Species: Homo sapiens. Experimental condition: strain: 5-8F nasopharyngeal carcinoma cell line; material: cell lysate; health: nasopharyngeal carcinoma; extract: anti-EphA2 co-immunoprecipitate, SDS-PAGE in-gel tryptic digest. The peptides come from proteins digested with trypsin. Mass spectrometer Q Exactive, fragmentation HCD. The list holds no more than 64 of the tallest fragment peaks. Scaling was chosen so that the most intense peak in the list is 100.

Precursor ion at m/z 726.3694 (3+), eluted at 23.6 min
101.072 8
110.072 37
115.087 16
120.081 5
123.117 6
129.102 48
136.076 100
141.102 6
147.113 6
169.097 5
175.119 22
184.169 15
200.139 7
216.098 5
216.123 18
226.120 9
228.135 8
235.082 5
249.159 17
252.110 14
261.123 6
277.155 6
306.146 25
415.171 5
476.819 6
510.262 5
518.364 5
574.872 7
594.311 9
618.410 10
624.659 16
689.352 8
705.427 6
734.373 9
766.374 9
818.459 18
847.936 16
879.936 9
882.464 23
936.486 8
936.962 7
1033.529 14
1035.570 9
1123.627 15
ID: AAYLNLSQEPAHPAM(ox)ALHAR
Confidence: probable, 90%
Mods: oxidation on M15
Calculated mass: 2176.0848 Da
Error: +0.7 ppm
Share of listed intensity explained: 63%
Bonds covered: 7 of 19
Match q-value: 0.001
Protein: Chromodomain-helicase-DNA-binding protein 3 (CHD3, Q12873)
Location: 1813-1832
Organism: Homo sapiens
Observed mass: 2176.086 Da
Annotated peaks:
  136.076 immonium Y
  110.072 immonium H
  306.146 b3+
  882.464 y8+
  175.119 y1+
  818.459 y8-CH4SO+
  249.159 internal YL-CO
  115.087 a2+
  847.936 y16-CH4SO++
  624.659 y17+++
  879.936 y16++
  594.311 y11++
  766.374 y14++
  734.373 y14-CH4SO++
  936.486 y17++
  101.072 immonium Q
  228.135 internal LN
  200.139 internal LN-CO
  141.102 internal PA-CO
  277.155 internal YL
  169.097 internal PA
  216.098 internal SQ
  510.262 y9++